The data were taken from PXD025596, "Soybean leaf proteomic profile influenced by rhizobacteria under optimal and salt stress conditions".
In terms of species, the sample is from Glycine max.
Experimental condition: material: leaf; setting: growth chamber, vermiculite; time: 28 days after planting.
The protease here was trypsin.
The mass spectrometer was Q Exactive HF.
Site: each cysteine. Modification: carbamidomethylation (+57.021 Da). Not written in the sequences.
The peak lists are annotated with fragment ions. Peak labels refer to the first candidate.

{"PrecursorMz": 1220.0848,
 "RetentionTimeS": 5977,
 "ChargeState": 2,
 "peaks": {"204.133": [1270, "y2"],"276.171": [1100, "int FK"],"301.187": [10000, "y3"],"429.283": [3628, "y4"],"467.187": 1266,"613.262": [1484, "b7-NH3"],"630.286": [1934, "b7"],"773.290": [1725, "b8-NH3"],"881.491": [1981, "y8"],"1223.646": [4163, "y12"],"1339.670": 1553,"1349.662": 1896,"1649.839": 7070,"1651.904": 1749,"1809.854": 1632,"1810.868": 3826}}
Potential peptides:
1. GTGTANQCPTIDGGLDSFAFKPGK [highly likely]
Modified residues: only the fixed ones
Calculated monoisotopic mass: 2438.1536 Da
Matched intensity: 59%
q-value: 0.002
Source protein: 33 kDa subunit of oxygen evolving system of photosystem II (LOC100792252, I1MNK0)
Location: 105-128
Protein's organism: Glycine max
Neutral mass: 2438.155 Da
Order not shown by the fragments: G1-Q7, C8-D12, G13-D16, S17-F20, G23-K24